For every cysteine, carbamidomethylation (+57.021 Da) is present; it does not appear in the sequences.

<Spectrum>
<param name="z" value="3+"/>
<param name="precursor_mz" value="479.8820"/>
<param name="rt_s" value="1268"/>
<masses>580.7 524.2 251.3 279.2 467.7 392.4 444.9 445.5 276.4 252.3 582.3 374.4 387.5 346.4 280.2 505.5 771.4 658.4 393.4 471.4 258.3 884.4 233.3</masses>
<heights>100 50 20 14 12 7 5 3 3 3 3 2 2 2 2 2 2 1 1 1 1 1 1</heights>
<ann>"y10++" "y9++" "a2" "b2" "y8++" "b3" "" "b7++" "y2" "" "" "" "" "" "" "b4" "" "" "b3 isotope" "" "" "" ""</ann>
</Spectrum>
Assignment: DYLICSHASDEK
Confidence: 99%
Not ruled out: none in contention
Theoretical neutral mass: 1436.6242 Da; Mass error: -0.0 ppm; Matched intensity: 89%; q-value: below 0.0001; Measured neutral mass: 1436.624 Da

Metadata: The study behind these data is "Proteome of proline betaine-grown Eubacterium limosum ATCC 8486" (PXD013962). The specimen is from Eubacterium limosum. Experimental condition: strain: ATCC 8486; material: cells; medium: defined medium with 50 mM proline betaine; treatment: growth substrate proline betaine. Digestion protease: trypsin. Which instrument? Orbitrap Fusion. Low-resolution MS/MS; allow 0.5 m/z on fragment masses.